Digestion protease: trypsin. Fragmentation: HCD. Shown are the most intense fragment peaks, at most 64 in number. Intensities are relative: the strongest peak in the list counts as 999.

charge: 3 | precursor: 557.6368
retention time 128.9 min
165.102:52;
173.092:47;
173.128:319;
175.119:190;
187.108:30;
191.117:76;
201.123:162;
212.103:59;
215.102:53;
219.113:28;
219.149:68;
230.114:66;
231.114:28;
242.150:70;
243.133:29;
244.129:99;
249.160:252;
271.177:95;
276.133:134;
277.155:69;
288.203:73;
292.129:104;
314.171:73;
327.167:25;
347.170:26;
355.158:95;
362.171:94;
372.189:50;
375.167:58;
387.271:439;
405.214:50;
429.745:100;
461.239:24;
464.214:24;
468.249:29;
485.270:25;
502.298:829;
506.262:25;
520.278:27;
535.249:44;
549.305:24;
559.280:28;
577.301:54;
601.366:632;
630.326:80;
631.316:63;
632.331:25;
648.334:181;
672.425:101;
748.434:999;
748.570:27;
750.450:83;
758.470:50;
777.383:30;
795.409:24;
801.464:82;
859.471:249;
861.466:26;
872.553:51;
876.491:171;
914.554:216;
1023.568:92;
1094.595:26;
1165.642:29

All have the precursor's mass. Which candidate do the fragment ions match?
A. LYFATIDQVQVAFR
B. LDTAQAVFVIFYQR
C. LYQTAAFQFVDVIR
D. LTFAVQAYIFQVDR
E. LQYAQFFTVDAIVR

C: LYQTAAFQFVDVIR.

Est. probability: 0.99
Marked peaks: y1 175.119, y2 288.203, y3 387.271, y4 502.298, y5 601.366, y6 748.434, y7 876.491, y8 1023.568, y9 1094.595, y10 1165.642, b2 277.155, b3 405.214, b4 506.262, b5 577.301, b6 648.334, b7 795.409, y2-NH3 271.177, y4-NH3 485.270, y7-NH3 859.471, y7-H2O^2 429.745, b6-H2O 630.326, a2 249.160, a5 549.305, int(TA) 173.092, int(VD-CO) 187.108, int(AF-CO) 191.117, int(QT-H2O) 212.103, int(VD) 215.102, int(AF) 219.113, int(QT) 230.114, int(TAA) 244.129, int(FQ) 276.133, int(YQ) 292.129, int(VDV) 314.171, int(AFQ) 347.170, int(FVD) 362.171, int(QTAA) 372.189, int(FVDV) 461.239, int(YQTA) 464.214